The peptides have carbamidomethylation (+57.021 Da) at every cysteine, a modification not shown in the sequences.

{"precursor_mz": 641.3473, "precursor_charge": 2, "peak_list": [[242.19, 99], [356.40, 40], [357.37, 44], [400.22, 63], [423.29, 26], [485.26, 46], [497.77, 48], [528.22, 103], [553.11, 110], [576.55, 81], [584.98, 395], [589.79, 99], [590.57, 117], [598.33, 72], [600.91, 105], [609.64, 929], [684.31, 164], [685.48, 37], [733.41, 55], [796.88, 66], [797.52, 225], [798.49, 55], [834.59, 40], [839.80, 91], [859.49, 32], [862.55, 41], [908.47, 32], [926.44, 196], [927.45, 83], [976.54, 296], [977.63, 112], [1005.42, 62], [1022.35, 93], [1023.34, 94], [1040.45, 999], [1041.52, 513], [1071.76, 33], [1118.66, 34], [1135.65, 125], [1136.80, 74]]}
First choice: IKNEINM(ox)YIK - 0.99
Modified residues: oxidation on M7; Monoisotopic mass: 1280.6799 Da; Intensity explained: 57%; Backbone bonds with an ion: 8 of 9; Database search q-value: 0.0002; Species: Bacillus subtilis; Neutral mass: 1280.680 Da; Order not fixed by the main ion series: N6-M7
Marked peaks:
423.29,y3
684.31,y5
797.52,y6
926.44,y7
1040.45,y8
584.98,y9^2+
242.19,b2
356.40,b3
485.26,b4
598.33,b5
859.49,b7
1022.35,b8
1135.65,b9
908.47,y7-H2O
1005.42,b8-NH3
1118.66,b9-NH3
685.48,y5 M+1
798.49,y6 M+1
927.45,y7 M+1
1041.52,y8 M+1
1136.80,b9 M+1

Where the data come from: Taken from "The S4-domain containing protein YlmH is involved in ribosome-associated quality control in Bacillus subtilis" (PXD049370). Material from Bacillus subtilis subsp. subtilis str. 168 was analysed. Experimental condition: strain: 168; material: cells; medium: LB; extract: anti-FLAG affinity pull-down, in-gel tryptic digest. Proteolytic enzyme: trypsin. Spectra from Q Exactive Plus. Fragment tolerance: 0.5 m/z.